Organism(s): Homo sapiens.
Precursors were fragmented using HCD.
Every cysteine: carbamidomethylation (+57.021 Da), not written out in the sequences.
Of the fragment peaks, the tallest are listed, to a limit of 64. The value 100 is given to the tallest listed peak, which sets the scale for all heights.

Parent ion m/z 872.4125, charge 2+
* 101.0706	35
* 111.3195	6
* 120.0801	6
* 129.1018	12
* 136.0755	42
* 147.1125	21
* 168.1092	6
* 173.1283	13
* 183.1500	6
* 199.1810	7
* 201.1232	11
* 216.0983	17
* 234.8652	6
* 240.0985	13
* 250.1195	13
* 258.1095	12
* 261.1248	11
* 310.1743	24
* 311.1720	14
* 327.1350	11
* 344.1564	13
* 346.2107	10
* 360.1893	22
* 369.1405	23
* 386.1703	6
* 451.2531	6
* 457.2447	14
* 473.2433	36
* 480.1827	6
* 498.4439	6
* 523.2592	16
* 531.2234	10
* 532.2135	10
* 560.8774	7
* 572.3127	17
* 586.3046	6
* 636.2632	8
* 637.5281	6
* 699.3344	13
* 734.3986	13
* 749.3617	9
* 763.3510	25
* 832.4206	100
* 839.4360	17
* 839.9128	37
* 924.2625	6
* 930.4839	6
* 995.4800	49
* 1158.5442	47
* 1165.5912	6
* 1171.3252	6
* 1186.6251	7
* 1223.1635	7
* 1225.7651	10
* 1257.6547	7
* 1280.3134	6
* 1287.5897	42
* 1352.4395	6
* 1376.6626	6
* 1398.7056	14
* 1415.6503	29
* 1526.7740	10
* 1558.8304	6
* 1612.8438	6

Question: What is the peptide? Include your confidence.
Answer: LSQQEYYPYVYYK
ID confidence: very strong, 99%

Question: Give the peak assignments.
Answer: 101.0706 -> imm. Q, 129.1018 -> y1-H2O, 136.0755 -> imm. Y, 147.1125 -> y1, 173.1283 -> a2, 201.1232 -> b2, 216.0983 -> internal SQ, 240.0985 -> internal QE-H2O, 258.1095 -> internal QE, 261.1248 -> internal YP, 310.1743 -> y2, 311.1720 -> b3-H2O, 327.1350 -> internal YY, 344.1564 -> internal SQQ, 360.1893 -> internal PYV, 457.2447 -> b4, 473.2433 -> y3, 572.3127 -> y4, 699.3344 -> y10-H2O^2, 763.3510 -> y11-H2O^2, 832.4206 -> y6, 995.4800 -> y7, 1158.5442 -> y8, 1287.5897 -> y9, 1415.6503 -> y10

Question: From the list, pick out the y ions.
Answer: y1, y2, y3, y4, y6, y7, y8, y9 and y10.

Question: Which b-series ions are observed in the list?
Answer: b2 and b4.